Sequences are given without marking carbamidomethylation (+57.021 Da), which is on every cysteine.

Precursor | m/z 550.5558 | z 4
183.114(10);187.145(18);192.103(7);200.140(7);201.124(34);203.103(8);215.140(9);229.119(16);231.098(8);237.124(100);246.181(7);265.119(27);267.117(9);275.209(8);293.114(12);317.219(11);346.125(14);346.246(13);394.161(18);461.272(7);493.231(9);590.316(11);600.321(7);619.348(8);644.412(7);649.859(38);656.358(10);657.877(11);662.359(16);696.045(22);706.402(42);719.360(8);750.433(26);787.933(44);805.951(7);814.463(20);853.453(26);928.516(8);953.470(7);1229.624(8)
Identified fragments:
246.181	y2
317.219	y3
657.877	y12++
750.433	y14++
814.463	y15++
928.516	y17++
619.348	y17+++
662.359	y18+++
696.045	y19+++
215.140	b2
805.951	y15-NH3++
187.145	a2
346.125	TED internal
Sequence: LTEDIQGKVDRLNSVVDAVK, good
Mods: none | Molecular formula: C94H163N27O33 | Precursor error: +1.6 ppm | Bonds covered: 8 of 19 | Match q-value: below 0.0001 | From protein: UPF0478 protein SAV1739 (SAV1739, Q99TC5) | Neutral mass: 2198.194 Da
Likely co-fragmented peptide: TYEVMYIVRPNIEEDAKK (4+), giving b2 265.119, y2 275.209, y3 346.246, b3 394.161, y4 461.272, b4 493.231, y5 590.316, y6 719.360

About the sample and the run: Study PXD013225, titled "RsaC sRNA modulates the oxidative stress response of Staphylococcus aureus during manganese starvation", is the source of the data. This sample is of Staphylococcus aureus origin. Enzymatic digestion was performed using trypsin.